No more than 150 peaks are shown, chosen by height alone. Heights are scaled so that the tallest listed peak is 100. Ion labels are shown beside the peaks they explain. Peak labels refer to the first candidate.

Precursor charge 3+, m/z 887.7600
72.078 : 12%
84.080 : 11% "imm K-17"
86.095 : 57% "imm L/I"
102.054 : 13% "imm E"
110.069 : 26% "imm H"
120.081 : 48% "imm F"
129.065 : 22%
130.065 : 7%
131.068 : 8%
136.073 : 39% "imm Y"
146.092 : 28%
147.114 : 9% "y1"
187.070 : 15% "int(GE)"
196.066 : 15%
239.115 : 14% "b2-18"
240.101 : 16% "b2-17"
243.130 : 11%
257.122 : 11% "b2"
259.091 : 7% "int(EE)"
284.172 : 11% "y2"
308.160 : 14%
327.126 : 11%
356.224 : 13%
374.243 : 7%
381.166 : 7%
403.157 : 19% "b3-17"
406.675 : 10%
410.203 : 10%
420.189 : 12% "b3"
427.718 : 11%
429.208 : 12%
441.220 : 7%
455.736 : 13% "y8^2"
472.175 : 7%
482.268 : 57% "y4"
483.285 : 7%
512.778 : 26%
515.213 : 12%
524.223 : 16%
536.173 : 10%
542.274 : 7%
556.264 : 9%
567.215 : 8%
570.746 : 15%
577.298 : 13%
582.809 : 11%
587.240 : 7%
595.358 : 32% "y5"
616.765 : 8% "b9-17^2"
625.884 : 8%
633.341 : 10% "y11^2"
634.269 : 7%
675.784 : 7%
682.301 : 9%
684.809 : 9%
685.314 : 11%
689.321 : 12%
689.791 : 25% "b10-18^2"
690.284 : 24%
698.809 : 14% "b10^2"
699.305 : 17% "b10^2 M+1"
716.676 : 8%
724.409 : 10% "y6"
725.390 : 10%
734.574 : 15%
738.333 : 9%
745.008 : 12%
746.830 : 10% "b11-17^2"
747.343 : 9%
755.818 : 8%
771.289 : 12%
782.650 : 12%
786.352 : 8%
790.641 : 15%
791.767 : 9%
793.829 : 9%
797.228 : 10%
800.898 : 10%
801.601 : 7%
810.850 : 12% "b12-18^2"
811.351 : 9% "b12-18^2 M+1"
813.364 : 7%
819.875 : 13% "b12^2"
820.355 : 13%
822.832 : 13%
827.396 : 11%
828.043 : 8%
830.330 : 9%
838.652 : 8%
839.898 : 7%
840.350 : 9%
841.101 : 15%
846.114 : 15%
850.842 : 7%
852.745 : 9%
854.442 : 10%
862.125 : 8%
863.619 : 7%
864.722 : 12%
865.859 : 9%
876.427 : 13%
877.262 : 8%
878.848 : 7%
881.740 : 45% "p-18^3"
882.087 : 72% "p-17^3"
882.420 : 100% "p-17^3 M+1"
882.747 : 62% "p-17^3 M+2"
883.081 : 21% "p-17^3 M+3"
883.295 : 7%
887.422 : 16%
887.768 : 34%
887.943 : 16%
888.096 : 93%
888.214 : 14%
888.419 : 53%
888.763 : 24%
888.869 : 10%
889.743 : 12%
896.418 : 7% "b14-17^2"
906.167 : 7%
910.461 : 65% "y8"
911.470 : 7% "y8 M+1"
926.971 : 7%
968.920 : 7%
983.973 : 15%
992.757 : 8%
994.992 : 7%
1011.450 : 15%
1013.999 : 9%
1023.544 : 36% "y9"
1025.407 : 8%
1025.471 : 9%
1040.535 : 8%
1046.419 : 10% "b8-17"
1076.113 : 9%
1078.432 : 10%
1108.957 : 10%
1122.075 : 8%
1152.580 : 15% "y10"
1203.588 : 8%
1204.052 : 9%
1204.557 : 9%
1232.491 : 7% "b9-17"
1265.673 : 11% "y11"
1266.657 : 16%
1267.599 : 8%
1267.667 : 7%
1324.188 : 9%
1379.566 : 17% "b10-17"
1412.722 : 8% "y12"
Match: QQYYIDHDWFLELGEELPTHK - 0.99
Precursor mass error: +1.3 ppm | Explained intensity: 44% | From protein: Respiratory nitrate reductase subunit alpha (narG, I3R9M9) | Residues: 810-830 | Taxon: Haloferax mediterranei | Precursor neutral mass: 2660.258 Da | Residues whose order the peaks leave open: Y4-W9, G14-E15, P18-T19

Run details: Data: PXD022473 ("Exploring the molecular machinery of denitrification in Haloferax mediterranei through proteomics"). Biological source: Haloferax mediterranei ATCC 33500. Membrane pellet solubilised with Triton X-100, enriched by DEAE-Sepharose then Q-Sepharose; TCA precipitation, reduction, alkylation, trypsin in-solution digestion, C18 desalting; Agilent 1290 LC with AdvanceBio peptide mapping column, 6550 QTOF, positive ESI, Auto MS/MS top 20. Sample details: strain: R-4 (ATCC 33500); material: membrane fraction (detergent micelles); genotype: wild type; treatment: anaerobic with 50 mM nitrate (denitrifying); time: 6 days anaerobic incubation; medium: 20% salt water with 0.5% yeast extract; extract: Triton X-100 solubilised membrane proteins; method: reversed-phase peptide LC, positive ESI QTOF, Auto MS/MS. Digestion protease: trypsin. Spectra were acquired by CID fragmentation.